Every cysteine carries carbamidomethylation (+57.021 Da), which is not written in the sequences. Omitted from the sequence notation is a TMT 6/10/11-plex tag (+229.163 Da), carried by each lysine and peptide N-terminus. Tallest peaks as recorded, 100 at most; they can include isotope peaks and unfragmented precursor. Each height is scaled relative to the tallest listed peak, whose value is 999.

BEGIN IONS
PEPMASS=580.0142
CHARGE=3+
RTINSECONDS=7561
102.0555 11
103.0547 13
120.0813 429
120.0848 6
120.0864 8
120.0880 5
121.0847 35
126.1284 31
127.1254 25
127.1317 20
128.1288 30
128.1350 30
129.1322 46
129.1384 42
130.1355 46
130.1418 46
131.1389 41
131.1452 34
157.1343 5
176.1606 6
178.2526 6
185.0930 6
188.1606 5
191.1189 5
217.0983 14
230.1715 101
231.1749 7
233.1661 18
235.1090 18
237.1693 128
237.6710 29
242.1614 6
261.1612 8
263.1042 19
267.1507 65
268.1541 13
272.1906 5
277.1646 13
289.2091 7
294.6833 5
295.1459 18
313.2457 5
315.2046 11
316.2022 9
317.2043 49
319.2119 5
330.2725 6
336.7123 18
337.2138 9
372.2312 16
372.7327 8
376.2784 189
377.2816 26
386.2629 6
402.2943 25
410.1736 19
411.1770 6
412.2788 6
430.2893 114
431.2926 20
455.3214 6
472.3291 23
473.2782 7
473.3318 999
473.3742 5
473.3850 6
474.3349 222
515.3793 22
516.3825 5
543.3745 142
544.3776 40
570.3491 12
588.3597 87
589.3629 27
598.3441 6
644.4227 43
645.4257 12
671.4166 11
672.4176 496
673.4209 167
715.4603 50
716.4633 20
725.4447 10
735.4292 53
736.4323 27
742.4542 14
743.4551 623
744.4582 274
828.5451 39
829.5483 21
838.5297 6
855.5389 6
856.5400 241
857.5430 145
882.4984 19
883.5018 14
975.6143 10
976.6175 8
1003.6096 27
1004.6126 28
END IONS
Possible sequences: {"SLLEALFFDPK": "confident, 99%"}
Modified residues: only the fixed ones
Error: +5.1 ppm
Backbone bonds with an ion: 10 of 10
Source protein: DNA-directed RNA polymerase subunit beta (rpoB, B8G1V8)
Order not shown by the fragments: none
Assigned peaks: 102.0555 [E immonium], 120.0813 [F immonium], 126.1284 [reporter ion], 127.1254 [reporter ion], 127.1317 [reporter ion], 128.1288 [reporter ion], 128.1350 [reporter ion], 129.1322 [reporter ion], 129.1384 [reporter ion], 130.1355 [reporter ion], 130.1418 [reporter ion], 131.1389 [reporter ion], 131.1452 [reporter ion], 230.1715 [whole tag], 231.1749 [whole tag isotope], 233.1661 [LF-CO internal], 235.1090 [FD-CO internal], 237.1693 [y2(2+)], 237.6710 [y2(2+) isotope], 261.1612 [LF internal], 263.1042 [FD internal], 267.1507 [FF-CO internal], 268.1541 [FF-CO internal isotope], 289.2091 [a1], 294.6833 [y3(2+)], 295.1459 [FF internal], 317.2043 [b1], 376.2784 [y1], 377.2816 [y1 isotope], 402.2943 [a2], 410.1736 [FFD internal], 411.1770 [FFD internal isotope], 412.2788 [b2-H2O], 430.2893 [b2], 431.2926 [b2 isotope], 455.3214 [y2-H2O], 473.3318 [y2], 474.3349 [y2 isotope], 515.3793 [a3], 516.3825 [a3 isotope], 543.3745 [b3], 544.3776 [b3 isotope], 570.3491 [y3-H2O], 588.3597 [y3], 589.3629 [y3 isotope], 644.4227 [a4], 645.4257 [a4 isotope], 672.4176 [b4], 673.4209 [b4 isotope], 715.4603 [a5], 716.4633 [a5 isotope], 725.4447 [b5-H2O], 735.4292 [y4], 736.4323 [y4 isotope], 743.4551 [b5], 744.4582 [b5 isotope], 828.5451 [a6], 829.5483 [a6 isotope], 838.5297 [b6-H2O], 856.5400 [b6], 857.5430 [b6 isotope], 882.4984 [y5], 883.5018 [y5 isotope], 975.6143 [a7], 976.6175 [a7 isotope], 1003.6096 [b7], 1004.6126 [b7 isotope]

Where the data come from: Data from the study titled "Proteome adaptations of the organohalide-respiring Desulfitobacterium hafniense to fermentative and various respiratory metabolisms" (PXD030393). Material from Desulfitobacterium hafniense DCB-2 was analysed. Sample conditions: strain: DCB-2; material: cells; extract: OFF-Gel peptide fraction; fraction: 02. The digestion used trypsin. Precursors were fragmented using HCD; instrument: Orbitrap Fusion Lumos.